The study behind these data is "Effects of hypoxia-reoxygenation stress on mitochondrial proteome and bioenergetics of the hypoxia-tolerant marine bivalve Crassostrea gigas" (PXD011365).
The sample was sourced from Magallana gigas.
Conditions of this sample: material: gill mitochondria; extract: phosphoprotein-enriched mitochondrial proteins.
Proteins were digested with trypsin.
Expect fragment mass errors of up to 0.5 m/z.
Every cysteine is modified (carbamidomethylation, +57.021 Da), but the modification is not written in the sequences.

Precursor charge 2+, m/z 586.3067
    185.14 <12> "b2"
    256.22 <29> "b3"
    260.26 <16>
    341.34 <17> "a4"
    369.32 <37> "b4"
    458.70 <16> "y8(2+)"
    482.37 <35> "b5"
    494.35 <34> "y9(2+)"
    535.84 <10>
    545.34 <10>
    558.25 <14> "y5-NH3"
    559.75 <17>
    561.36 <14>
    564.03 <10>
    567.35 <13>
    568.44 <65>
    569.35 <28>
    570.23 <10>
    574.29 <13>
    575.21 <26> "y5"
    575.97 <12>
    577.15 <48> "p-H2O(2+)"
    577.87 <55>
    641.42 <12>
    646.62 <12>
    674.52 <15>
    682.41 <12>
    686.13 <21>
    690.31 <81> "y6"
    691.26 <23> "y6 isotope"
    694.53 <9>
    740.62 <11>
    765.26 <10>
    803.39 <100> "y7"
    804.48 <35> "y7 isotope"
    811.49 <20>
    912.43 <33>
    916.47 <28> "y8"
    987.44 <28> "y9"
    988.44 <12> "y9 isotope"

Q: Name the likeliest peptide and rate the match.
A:
1. AIAILDNDGNR | 99%

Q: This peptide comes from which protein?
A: Coatomer subunit zeta (CGI_10027384, K1Q6U0), residues 15 to 25; the same sequence is also encoded elsewhere (other genes: 2).

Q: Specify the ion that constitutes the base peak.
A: That peak, m/z 803.39, is y7: the last 7 residues (LDNDGNR), charge 1+.

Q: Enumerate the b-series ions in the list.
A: b2, b3, b4 and b5.

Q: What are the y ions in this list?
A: y5, y6, y7, y8 and y9.